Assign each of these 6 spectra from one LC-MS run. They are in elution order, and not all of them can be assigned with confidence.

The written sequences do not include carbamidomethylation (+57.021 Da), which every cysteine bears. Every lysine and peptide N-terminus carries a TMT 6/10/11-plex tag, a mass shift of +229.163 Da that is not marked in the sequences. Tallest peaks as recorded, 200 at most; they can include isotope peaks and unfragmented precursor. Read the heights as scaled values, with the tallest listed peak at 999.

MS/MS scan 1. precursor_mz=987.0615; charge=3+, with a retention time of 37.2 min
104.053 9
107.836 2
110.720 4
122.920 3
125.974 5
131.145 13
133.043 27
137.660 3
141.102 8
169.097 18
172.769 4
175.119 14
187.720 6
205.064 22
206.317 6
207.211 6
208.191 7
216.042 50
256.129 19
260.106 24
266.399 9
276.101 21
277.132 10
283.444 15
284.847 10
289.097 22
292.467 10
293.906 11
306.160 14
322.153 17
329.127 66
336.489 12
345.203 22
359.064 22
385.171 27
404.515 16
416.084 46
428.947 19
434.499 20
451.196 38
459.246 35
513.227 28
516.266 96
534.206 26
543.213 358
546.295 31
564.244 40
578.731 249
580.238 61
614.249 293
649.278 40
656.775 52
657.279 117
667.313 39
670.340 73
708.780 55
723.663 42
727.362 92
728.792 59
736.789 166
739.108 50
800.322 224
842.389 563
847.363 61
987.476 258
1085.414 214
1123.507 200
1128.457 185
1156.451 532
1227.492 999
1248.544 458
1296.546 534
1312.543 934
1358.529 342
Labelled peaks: y1 +R (175.119), y2 +M[Oxidation] (322.153), y3 +E (451.196), y4 +E (580.238), y6 +GY (800.322), y11 (1312.543), y11^2 (656.775), y12^2 +C (736.789), b1 +D (345.203), b3 +GG (459.246), b4 +G (516.266), b6 +PG (670.340), b7 +G (727.362), b8 +D (842.389), b9 +Y[Phospho] (1085.414), b10 +A (1156.451), b11 +A (1227.492), b12 +M (1358.529), y11-CH4SO (1248.544), a10 (1128.457), int. PA-CO (141.102), int. PA (169.097), int. PAS (256.129), int. AMG (260.106), int. GAC (289.097), int. ACP (329.127), int. DY[Phospho] (359.064), int. PASE (385.171), int. GDY[Phospho] (416.084), int. PASEQ (513.227), imm. M (104.053), imm. C(cam) (133.043), imm. Y(ph) (216.042), reporter ion (131.145), y11^2 iso1 (657.279)
Likeliest peptide: DGGGPGGDY[Phospho]AAMGACPASEQGYEEM[Oxidation]R as its M+1 isotope
Chance of being right: 0.99
Formula: C114[13C]4H178N32[15N]O48PS3
Bond coverage: 17 of 25
Order taken from the database: P5-G6, G13-A14, P16-Q20, G21-Y22

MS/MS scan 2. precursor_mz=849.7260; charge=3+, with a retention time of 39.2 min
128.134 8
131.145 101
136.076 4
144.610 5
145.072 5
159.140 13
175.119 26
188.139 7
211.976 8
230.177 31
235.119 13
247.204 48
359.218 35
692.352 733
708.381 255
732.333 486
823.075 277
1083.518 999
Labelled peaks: y1 +R (175.119), y9 (1083.518), b1 +E (359.218), b7^2 (732.333), imm. Y (136.076), reporter ion (128.134), reporter ion (131.145)
Likeliest peptide: EEY[Phospho]EMKDPTNGYYNVR as its M+1 isotope
Chance of being right: 0.55
Alternatives: something unlisted (confidence 0.45)

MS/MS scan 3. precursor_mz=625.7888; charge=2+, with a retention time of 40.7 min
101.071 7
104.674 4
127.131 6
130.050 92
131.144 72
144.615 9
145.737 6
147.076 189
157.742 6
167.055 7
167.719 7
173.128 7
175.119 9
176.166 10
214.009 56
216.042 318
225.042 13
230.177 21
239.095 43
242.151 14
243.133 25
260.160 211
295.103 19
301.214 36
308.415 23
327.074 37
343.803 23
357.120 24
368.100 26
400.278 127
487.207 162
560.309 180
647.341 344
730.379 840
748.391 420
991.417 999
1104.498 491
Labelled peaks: y1 +Q (147.076), y2 +L (260.160), b1 +A (301.214), b2 +V (400.278), b3 +C (560.309), b4 +S (647.341), b5 +T (748.391), b6 +Y[Phospho] (991.417), b7 +L (1104.498), y2-H2O (242.151), y2-NH3 (243.133), b5-H2O (730.379), int. Y[Phospho]L (357.120), imm. Q (101.071), imm. Y(ph) (216.042), reporter ion (127.131), reporter ion (131.144)
Likeliest peptide: AVCSTY[Phospho]LQ
Chance of being right: 0.99
Formula: C48[13C]4H85N11[15N]O19PS
Error: +1.1 ppm
Bond coverage: 7 of 7
Order taken from the database: none

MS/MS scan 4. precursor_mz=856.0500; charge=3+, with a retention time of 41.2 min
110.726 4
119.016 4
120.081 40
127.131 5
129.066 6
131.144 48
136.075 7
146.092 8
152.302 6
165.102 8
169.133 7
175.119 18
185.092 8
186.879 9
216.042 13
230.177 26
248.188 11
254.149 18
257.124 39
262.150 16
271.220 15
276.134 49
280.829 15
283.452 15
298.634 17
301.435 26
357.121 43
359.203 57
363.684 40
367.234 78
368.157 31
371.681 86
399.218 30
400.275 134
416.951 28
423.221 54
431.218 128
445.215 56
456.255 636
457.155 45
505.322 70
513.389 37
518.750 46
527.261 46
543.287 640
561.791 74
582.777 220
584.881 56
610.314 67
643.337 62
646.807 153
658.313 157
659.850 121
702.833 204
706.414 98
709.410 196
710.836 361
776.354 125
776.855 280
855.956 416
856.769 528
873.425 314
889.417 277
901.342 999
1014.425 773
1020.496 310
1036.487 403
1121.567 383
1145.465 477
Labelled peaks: y1 +R (175.119), y2 +S (262.150), y3 +P (359.203), y4 +P (456.255), y5 +S (543.287), y6 +D (658.313), y7 +Y[Phospho] (901.342), y8 +I (1014.425), y9 +M (1145.465), b1 +H (367.234), b5^2 (371.681), b6 +F (889.417), b6^2 (445.215), b7 +F (1036.487), b7^2 (518.750), b8^2 +Q (582.777), b9^2 +Q (646.807), b10^2 +Q (710.836), b11^2 +M (776.354), int. SP (185.092), int. QQ (257.124), int. FQ (276.134), int. IY[Phospho] (357.121), imm. F (120.081), imm. Y (136.075), imm. Y(ph) (216.042), reporter ion (127.131), reporter ion (131.144), b11^2 iso1 (776.855)
Likeliest peptide: HGM[Oxidation]NGFFQQQMIY[Phospho]DSPPSR as its M+1 isotope
Chance of being right: 0.99
Formula: C106[13C]4H163N29[15N]O35PS2
Bond coverage: 15 of 18
Order taken from the database: G2-G5

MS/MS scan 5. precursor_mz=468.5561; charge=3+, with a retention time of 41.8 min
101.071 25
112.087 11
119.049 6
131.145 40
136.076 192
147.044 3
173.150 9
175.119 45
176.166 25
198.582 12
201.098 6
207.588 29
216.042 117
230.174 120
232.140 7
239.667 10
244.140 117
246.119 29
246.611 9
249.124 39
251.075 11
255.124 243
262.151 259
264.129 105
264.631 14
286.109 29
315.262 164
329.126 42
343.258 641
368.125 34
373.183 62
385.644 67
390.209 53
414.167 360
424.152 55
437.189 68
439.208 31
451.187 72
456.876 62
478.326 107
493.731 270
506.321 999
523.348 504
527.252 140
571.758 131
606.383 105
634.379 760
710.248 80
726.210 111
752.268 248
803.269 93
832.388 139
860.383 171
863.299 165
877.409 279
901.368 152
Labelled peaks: -
Likeliest peptide: unidentified

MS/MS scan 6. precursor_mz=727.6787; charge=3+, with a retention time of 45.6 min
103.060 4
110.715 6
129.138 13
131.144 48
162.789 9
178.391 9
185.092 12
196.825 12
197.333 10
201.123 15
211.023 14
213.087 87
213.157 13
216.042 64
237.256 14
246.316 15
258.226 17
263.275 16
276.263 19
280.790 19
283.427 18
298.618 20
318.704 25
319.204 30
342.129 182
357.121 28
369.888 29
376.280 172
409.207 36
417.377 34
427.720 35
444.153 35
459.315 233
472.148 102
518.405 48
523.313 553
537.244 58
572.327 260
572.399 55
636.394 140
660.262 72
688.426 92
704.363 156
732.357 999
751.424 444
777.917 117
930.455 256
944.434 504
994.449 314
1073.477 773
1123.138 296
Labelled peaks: y1 +K (376.280), y2 +M[Oxidation] (523.313), y3 +I (636.394), y3^2 (318.704), y4 +D (751.424), y5 +Y[Phospho] (994.449), b3 +VEN (572.327), b4 +C (732.357), b6 +PD (944.434), b7 +E (1073.477), y2-CH4SO (459.315), y3-CH4SO (572.399), y5-CH4SO (930.455), a4 (704.363), int. PD-CO (185.092), int. PD (213.087), int. PDE (342.129), int. LY[Phospho] (357.121), int. LY[Phospho]D (472.148), imm. Y(ph) (216.042), reporter ion (129.138), reporter ion (131.144), y3^2 iso1 (319.204)
Likeliest peptide: VENCPDELY[Phospho]DIM[Oxidation]K as its M+1 isotope
Chance of being right: 0.99
Formula: C85[13C]8H149N18[15N]2O33PS2
Bond coverage: 9 of 12
Order taken from the database: V1-N3, P5-D6

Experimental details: Material from Homo sapiens was analysed. Protease: trypsin. The peptides were measured on Q Exactive.